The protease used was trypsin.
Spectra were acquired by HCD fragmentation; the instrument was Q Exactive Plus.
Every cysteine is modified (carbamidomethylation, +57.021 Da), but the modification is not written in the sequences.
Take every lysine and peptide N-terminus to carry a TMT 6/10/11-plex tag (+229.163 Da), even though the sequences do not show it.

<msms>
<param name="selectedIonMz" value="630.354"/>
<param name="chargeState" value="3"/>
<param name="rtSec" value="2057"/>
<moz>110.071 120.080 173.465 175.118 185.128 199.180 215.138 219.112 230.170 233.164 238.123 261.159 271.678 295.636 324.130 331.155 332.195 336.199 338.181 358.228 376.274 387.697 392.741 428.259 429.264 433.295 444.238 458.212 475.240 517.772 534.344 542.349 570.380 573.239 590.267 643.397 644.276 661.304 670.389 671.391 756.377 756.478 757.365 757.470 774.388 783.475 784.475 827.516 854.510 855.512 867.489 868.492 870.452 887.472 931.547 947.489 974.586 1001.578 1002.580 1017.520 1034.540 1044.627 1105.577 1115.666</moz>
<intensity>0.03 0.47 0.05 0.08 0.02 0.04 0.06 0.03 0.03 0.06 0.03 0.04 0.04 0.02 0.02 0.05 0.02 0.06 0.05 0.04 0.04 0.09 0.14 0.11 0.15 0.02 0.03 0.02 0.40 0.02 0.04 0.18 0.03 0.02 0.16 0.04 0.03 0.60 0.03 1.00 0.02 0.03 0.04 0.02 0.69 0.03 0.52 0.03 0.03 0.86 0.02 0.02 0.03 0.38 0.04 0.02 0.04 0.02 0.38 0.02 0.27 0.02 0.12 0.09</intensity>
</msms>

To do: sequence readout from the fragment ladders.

The precursor, m/z 630.354 with charge state 3+, has neutral mass 1888.040 Da.

The y series is read from the C-terminus and starts from water plus a proton (19.018):
y1 175.118: +156.100 = R
y2 338.181: +163.063 = Y
y3 475.240: +137.059 = H
y4 590.267: +115.027 = D
y5 661.304: +71.037 = A
y6 774.388: +113.084 = L/I
y7 887.472: +113.084 = L/I
y8 1034.540: +147.068 = F
y9 1105.577: +71.037 = A
Delta mass, final y ion to intact peptide (MH+): 783.47 = a gap, not read here

b series, read from the N-terminus, starting from a proton (1.007):
b1 358.228: +357.221 = Q with the terminal +229.16
b2 429.264: +71.036 = A
b3 542.349: +113.085 = L/I
b4 671.391: +129.042 = E
b5 784.475: +113.084 = L/I
b6 855.512: +71.037 = A
b7 1002.580: +147.068 = F
b8 1115.666: +113.086 = L/I

The matched peptide is QALELAFLIADHYR, calculated mass 1888.041 Da. The ladders do not distinguish L from I.

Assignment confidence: 0.99
Peak labels:
* 110.071 = imm. H
* 120.080 = imm. F
* 175.118 = y1
* 185.128 = internal-AL
* 219.112 = internal-AF
* 230.170 = whole tag
* 233.164 = internal-FL-CO
* 238.123 = y3++
* 261.159 = internal-FL
* 295.636 = y4++
* 324.130 = internal-ADH
* 331.155 = y5++
* 332.195 = internal-LAF
* 338.181 = y2
* 358.228 = b1
* 387.697 = y6++
* 429.264 = b2
* 444.238 = y7++
* 458.212 = y3-NH3
* 475.240 = y3
* 517.772 = y8++
* 542.349 = b3
* 573.239 = y4-NH3
* 590.267 = y4
* 643.397 = a4
* 644.276 = y5-NH3
* 661.304 = y5
* 671.391 = b4
* 756.377 = y6-H2O
* 756.478 = a5
* 757.365 = y6-NH3
* 774.388 = y6
* 784.475 = b5
* 827.516 = a6
* 855.512 = b6
* 870.452 = y7-NH3
* 887.472 = y7
* 974.586 = a7
* 1002.580 = b7
* 1017.520 = y8-NH3
* 1034.540 = y8
* 1105.577 = y9
* 1115.666 = b8